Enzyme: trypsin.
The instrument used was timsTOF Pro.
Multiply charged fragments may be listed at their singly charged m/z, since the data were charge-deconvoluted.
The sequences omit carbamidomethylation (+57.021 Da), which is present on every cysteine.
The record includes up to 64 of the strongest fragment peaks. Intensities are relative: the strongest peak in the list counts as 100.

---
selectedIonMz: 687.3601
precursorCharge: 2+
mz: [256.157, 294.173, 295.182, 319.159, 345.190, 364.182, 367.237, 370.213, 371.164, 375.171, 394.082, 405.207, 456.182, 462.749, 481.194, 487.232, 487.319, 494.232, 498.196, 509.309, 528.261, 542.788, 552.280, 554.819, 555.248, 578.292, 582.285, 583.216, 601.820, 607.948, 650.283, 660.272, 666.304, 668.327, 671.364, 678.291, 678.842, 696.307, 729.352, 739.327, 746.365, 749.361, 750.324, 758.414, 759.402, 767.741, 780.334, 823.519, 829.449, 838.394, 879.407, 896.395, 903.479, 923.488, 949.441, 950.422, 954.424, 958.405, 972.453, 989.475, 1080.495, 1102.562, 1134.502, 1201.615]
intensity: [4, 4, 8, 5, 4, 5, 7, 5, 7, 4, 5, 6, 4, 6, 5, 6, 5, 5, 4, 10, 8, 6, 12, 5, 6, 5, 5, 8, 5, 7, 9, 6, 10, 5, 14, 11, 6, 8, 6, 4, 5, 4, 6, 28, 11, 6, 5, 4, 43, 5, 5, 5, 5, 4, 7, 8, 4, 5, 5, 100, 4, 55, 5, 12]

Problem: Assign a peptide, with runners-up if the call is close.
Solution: ATVLCASYTLFK
Match confidence: very strong, 99%

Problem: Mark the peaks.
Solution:
m/z 367.237: b4-H2O
m/z 542.788: y9-H2O++
m/z 671.364: y5
m/z 678.842: parent-NH3++
m/z 758.414: y6
m/z 829.449: y7
m/z 949.441: b9-H2O
m/z 972.453: y8-NH3
m/z 989.475: y8
m/z 1102.562: y9
m/z 1201.615: y10

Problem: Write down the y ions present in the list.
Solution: y5, y6, y7, y8, y9 and y10.

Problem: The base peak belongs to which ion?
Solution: The peak at m/z 989.475 comes from y8, that is, the last 8 residues (CASYTLFK), charge 1+.